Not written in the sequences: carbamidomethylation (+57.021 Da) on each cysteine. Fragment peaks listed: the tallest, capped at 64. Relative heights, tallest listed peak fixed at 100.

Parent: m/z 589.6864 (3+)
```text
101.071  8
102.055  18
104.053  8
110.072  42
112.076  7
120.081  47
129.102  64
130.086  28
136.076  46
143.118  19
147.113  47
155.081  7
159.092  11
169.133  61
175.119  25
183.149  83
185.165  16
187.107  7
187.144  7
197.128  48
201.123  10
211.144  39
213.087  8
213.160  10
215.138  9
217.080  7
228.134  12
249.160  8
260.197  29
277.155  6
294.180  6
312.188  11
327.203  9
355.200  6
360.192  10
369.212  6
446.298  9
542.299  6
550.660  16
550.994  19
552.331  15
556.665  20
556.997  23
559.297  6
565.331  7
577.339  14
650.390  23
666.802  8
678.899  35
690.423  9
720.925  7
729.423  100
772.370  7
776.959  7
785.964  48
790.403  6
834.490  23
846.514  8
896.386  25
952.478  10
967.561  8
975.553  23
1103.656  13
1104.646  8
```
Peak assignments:
147.113,y1
260.197,y2
446.298,y4
577.339,y5
690.423,y6
846.514,y7
975.553,y8
1103.656,y9
552.331,y9++
650.390,y11++
678.899,y12++
729.423,y13++
785.964,y14++
834.490,y15++
556.665,y15+++
197.128,b2
565.331,b6
129.102,y1-H2O
130.086,y1-NH3
215.138,y4-NH3++
776.959,y14-H2O++
169.133,a2
155.081,int. GP
183.149,int. PL-CO
185.165,int. VI-CO
187.107,int. SV
211.144,int. PL
213.160,int. VI
355.200,int. TGPV
369.212,int. PLTG
102.055,imm E
104.053,imm M
556.997,y15+++ iso1
Top candidate: VPLTGPVKEK(fo)IMSVIK
Estimated probability: 90%
Also possible: none in contention
PTMs: formylation on K10; Monoisotopic mass: 1766.0376 Da; Error: -0.1 ppm; Intensity explained: 67%; Backbone bonds with an ion: 14 of 15; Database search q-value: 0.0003; Protein: Sarcoplasmic/endoplasmic reticulum calcium ATPase 1 (Atp2a1, Q8R429); Position in protein: 535-550; Taxon: Mus musculus; Precursor neutral mass: 1766.037 Da; Order not shown by the fragments: S13-V14

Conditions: The sample originates from Mus musculus. Sample details: genotype: wild type; material: skeletal muscle; extract: integral membrane fraction (carbonate-extracted); time: adult. Digestion: trypsin.